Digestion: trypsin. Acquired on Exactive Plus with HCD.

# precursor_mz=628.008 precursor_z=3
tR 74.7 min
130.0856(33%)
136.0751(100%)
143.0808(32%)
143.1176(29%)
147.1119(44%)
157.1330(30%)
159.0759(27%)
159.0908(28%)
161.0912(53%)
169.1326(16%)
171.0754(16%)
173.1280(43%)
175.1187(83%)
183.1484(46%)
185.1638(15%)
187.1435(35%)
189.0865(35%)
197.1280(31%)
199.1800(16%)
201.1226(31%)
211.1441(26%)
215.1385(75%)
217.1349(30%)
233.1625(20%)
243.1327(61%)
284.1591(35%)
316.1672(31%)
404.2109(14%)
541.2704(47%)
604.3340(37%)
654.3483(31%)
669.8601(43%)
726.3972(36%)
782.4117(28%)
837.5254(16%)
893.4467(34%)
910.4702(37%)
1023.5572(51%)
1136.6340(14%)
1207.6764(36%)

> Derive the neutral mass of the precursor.
Multiplying (m/z − 1.00728) by 3 gives a neutral mass of 1881.002 Da.

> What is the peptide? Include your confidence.
TSIEIMALLQQLHQEK
Reliability: 0.99

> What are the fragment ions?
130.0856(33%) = y1-NH3+
136.0751(100%) = ?
143.0808(32%) = ?
143.1176(29%) = ?
147.1119(44%) = y1+
157.1330(30%) = ?
159.0759(27%) = ?
159.0908(28%) = ?
161.0912(53%) = a2+
169.1326(16%) = ?
171.0754(16%) = b2-H2O+
173.1280(43%) = internal-SI-CO
175.1187(83%) = ?
183.1484(46%) = ?
185.1638(15%) = ?
187.1435(35%) = ?
189.0865(35%) = b2+
197.1280(31%) = ?
199.1800(16%) = ?
201.1226(31%) = internal-SI
211.1441(26%) = ?
215.1385(75%) = internal-IE-CO
217.1349(30%) = ?
233.1625(20%) = ?
243.1327(61%) = internal-IE
284.1591(35%) = b3-H2O+
316.1672(31%) = internal-IMA
404.2109(14%) = y3+
541.2704(47%) = y4+
604.3340(37%) = y10++
654.3483(31%) = y5+
669.8601(43%) = y11++
726.3972(36%) = y12++
782.4117(28%) = y6+
837.5254(16%) = ?
893.4467(34%) = y7-NH3+
910.4702(37%) = y7+
1023.5572(51%) = y8+
1136.6340(14%) = y9+
1207.6764(36%) = y10+